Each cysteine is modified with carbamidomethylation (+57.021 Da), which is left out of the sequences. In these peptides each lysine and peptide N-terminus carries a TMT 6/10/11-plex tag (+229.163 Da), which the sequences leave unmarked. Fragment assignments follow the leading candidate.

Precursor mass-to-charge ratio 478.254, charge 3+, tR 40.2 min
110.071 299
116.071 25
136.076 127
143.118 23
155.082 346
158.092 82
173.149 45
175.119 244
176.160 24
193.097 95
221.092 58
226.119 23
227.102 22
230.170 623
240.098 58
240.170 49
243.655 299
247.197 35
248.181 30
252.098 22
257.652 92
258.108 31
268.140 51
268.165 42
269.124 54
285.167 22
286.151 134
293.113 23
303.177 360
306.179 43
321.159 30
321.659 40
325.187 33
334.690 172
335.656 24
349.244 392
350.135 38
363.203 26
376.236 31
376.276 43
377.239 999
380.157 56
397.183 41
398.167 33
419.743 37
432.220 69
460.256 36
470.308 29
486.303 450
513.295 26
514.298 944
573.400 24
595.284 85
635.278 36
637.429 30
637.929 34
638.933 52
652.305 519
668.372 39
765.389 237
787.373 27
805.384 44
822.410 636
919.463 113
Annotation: y1 at 175.119; y2 at 303.177; y3 at 432.220; y4 at 595.284; y5 at 652.305; y6 at 765.389; y7 at 822.410; y8 at 919.463; b1 at 377.239; b2 at 514.298; b2^2+ at 257.652; b3^2+ at 306.179; b4 at 668.372; b4^2+ at 334.690; b6^2+ at 419.743; y1-NH3 at 158.092; y2-H2O at 285.167; y2-NH3 at 286.151; y5-NH3 at 635.278; y7-NH3 at 805.384; a1 at 349.244; a2 at 486.303; internal PG at 155.082; internal GY-CO at 193.097; internal GY at 221.092; internal EQ-H2O at 240.098; internal EQ at 258.108; internal PGL at 268.165; internal YE at 293.113; internal PGLG at 325.187; internal GYE at 350.135; imm(H) at 110.071; imm(Y) at 136.076; whole tag at 230.170
Top candidate: FHPGLGYEQR - 99%
Molecular formula: C63[13C]4H98N17[15N]O17
Share of listed intensity explained: 85%
Bond coverage: 9 of 9
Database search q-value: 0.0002
Source protein: Prostaglandin F2 receptor negative regulator (PTGFRN, Q9P2B2)
Residues: 205-214
Measured neutral mass: 1431.740 Da

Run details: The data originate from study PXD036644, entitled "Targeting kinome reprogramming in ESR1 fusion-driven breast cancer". Species listed for the study: Homo sapiens and Mus musculus. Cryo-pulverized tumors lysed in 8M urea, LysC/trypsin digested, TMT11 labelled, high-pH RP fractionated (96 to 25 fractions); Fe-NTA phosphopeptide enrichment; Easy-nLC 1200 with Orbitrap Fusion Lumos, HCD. The protein sample was treated with trypsin for digestion. Ions fragmented via HCD.